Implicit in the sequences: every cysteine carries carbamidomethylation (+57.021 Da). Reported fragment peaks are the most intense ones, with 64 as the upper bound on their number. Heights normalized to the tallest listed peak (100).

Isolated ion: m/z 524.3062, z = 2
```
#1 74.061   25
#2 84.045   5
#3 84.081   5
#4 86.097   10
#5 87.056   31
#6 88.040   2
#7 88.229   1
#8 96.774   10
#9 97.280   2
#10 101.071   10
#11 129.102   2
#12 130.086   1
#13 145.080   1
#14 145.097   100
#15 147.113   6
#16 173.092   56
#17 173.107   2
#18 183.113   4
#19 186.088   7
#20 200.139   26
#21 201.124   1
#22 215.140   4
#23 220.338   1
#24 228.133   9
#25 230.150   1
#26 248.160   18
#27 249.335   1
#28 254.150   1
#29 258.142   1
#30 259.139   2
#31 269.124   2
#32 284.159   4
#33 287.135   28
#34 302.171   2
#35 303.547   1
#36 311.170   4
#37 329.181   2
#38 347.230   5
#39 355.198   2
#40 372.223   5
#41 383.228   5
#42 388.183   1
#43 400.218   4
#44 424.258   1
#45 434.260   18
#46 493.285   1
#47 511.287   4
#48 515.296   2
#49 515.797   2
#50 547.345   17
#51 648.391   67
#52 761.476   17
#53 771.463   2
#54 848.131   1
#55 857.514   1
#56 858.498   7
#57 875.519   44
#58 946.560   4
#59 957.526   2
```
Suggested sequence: TANITLSVTK, confident
Formula: C45H82N12O16
Matched intensity: 90%
Bonds covered: 9 of 9
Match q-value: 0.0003
Neutral mass: 1046.598 Da
Order not shown by the fragments: none
Assigned peaks:
mz,ion
74.06,a1
84.08,Imm-K-NH3
86.10,Imm-L/I
87.06,Imm-N
129.10,y1-H2O
130.09,y1-NH3
145.10,a2
147.11,y1
173.09,b2
183.11,internal-LS-H2O
186.09,internal-AN
200.14,internal-NI-CO
201.12,internal-LS
215.14,internal-IT
228.13,internal-NI
230.15,y2-H2O
248.16,y2
259.14,a3
269.12,b3-H2O
284.16,internal-TLS-H2O
287.14,b3
302.17,internal-TLS
311.17,internal-NIT-H2O
329.18,internal-NIT
347.23,y3
372.22,a4
400.22,b4
434.26,y4
515.30,parent-H2O 2+
515.80,parent-NH3 2+
547.35,y5
648.39,y6
761.48,y7
857.51,y8-H2O
858.50,y8-NH3
875.52,y8
946.56,y9

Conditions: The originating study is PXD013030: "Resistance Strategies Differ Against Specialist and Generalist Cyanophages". The sample: organism: Synechococcus; treatment: cyanophage infection. Enzymatic digestion was performed using trypsin. Fragmentation by HCD; spectra measured on Q Exactive.